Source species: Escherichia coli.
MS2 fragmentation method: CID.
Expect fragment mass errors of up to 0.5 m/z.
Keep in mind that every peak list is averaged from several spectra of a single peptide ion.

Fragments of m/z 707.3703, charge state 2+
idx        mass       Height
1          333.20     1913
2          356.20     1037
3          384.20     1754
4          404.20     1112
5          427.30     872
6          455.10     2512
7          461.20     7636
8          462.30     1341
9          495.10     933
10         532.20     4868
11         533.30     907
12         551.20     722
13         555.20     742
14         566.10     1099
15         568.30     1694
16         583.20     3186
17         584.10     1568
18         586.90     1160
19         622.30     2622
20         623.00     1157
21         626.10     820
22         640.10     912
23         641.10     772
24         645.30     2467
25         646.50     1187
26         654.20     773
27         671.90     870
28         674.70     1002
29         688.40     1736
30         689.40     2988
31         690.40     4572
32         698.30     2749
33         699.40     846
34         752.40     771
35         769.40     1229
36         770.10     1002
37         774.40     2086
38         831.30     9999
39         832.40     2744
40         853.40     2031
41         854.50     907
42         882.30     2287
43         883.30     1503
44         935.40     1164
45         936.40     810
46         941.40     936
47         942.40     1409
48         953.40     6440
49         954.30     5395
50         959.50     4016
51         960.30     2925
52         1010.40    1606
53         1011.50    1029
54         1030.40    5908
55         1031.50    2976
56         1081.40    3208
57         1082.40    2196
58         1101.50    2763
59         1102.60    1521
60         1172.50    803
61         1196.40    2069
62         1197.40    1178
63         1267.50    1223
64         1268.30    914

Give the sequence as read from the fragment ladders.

Neutral precursor mass: 1412.726 Da, from m/z 707.3703 at charge 2+.

The y series goes from the C-terminus, and its starting value is water plus a proton (19.018):
y 333.20: +314.18 = a gap consistent with K/Q + W
y 404.20: +71.00 = A
y 461.20: +57.00 = G
y 532.20: +71.00 = A
y 645.30: +113.10 = L/I
y 774.40: +129.10 = E
y 831.30: +56.90 = G
y 959.50: +128.20 = K/Q
y 1030.40: +70.90 = A
y 1101.50: +71.10 = A
y 1172.50: +71.00 = A
Delta (MH+ - last y): 241.23 = a gap consistent with K/Q + L/I

Stepping through the b ions from the N-terminus, beginning from a proton (1.007):
b 384.20: +383.19 = residues left unassigned
b 455.10: +70.90 = A
b 583.20: +128.10 = K/Q
b 640.10: +56.90 = G
b 769.40: +129.30 = E
b 882.30: +112.90 = L/I
b 953.40: +71.10 = A
b 1010.40: +57.00 = G
b 1081.40: +71.00 = A
b 1196.40: +115.00 = D
b 1267.50: +71.10 = A
Last b ion to whole peptide (MH+, less water): 128.22 = K/Q

Reading, N- to C-terminus: {241.23}AAA(K/Q)GELAGADA(K/Q) (unresolved stretches are given as masses). Leu and Ile weigh the same, so both are written L.

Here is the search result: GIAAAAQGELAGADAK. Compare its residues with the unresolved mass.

241.23 Da is GIA, whose residues add up to 241.143.
Whole peptide: calculated 1412.726 Da, measured 1412.726.

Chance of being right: 0.99
Interpreted peaks:
333.20 y3
404.20 y4
461.20 y5
532.20 y6
645.30 y7
774.40 y8
831.30 y9
959.50 y10
1030.40 y11
1101.50 y12
551.20 y12^2+
1172.50 y13
586.90 y13^2+
384.20 b5
455.10 b6
583.20 b7
640.10 b8
769.40 b9
882.30 b10
953.40 b11
1010.40 b12
1081.40 b13
1196.40 b14
1267.50 b15
941.40 y10-H2O
942.40 y10-NH3
566.10 b7-NH3
752.40 b9-NH3
935.40 b11-H2O
356.20 a5
427.30 a6
555.20 a7
622.30 b8-H2O or y14^2+
698.30 parent-H2O^2+
462.30 y5 iso1
533.30 y6 iso1
584.10 b7 iso1
832.40 y9 iso1
883.30 b10 iso1
1011.50 b12 iso1
1031.50 y11 iso1
1082.40 b13 iso1
1102.60 y12 iso1
1197.40 b14 iso1
1268.30 b15 iso1